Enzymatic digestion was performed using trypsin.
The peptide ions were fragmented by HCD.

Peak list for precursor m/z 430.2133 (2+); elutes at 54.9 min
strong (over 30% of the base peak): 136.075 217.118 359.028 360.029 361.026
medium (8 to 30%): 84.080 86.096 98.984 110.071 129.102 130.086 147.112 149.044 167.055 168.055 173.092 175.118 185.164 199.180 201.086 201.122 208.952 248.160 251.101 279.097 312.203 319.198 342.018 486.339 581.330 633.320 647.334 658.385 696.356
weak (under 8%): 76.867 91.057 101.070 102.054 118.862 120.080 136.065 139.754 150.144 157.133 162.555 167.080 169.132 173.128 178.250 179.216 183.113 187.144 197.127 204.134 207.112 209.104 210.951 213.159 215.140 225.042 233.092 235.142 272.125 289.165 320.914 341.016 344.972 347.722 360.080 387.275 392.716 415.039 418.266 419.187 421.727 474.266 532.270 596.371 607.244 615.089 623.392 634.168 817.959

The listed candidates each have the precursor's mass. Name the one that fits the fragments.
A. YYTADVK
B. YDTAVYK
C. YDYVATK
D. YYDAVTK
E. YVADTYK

Candidate C.

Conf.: very strong, 99%
Fragment assignments: Imm-Y 136.075; y1-H2O 129.102; y1 147.112; y6 696.356; y3 319.198; y2 248.160; y5 581.330; b2 279.097; a2 251.101; Imm-K-NH3 84.080; y4-NH3^2 201.122; y1-NH3 130.086; y4 418.266